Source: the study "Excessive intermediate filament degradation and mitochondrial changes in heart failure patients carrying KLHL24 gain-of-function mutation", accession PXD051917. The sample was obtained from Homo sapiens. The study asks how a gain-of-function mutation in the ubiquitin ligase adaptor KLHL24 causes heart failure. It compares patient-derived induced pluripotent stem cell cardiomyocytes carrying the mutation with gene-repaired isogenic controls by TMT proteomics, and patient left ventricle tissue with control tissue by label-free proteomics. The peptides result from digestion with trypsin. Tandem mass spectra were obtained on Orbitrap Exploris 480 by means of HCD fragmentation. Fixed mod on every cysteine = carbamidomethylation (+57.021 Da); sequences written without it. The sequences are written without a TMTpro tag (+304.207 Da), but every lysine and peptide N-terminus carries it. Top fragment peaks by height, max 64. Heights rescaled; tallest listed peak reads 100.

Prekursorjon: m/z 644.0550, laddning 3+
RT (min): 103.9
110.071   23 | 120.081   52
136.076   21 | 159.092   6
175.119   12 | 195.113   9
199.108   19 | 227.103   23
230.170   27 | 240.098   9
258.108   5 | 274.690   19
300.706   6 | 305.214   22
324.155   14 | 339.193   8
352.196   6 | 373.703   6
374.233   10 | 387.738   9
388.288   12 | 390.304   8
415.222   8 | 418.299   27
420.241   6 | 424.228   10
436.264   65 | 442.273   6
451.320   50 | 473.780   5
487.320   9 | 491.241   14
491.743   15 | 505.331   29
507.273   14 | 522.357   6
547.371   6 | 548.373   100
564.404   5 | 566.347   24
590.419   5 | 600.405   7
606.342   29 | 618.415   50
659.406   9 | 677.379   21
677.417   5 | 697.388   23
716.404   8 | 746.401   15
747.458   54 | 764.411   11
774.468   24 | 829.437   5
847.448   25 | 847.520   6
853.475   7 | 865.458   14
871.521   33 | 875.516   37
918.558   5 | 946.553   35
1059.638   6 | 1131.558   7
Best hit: LSLEQALPPEPK, probability 99%
Modifications: only the fixed ones | Formula: C76[13C]14H150N16[15N]4O25 | Calculated monoisotopic mass: 1929.1432 Da | Bond coverage: 11 of 11 | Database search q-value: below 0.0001 | Source protein: FAS-associated factor 1 (FAF1, Q9UNN5) | Order not shown by the fragments: none
Annotation:
int PP 195.113
int PE-28 199.108
int PE 227.103
int EQ-18 240.098
int EQ 258.108
y2(2+) 274.690
cleaved tag 305.214
int PPE 324.155
y4(2+) 387.738
a1 390.304
b1 418.299
y5(2+) 436.264
y1 451.320
b2-18 487.320
b2 505.331
y2 548.373
a3 590.419
b3-18 600.405
b3 618.415
y3-18 659.406
y3 677.417
b4 747.458
y4 774.468
a5 847.520
y5 871.521
b5 875.516
a6 918.558
b6 946.553
b7 1059.638
Probably co-isolated: DSVASTITGVMDK, 3+, precursor 644.69. Ions: b2 507.273, y2 566.347, b3 606.342, b4 677.379, y3 697.388, b5 764.411, y5 853.475, b6 865.458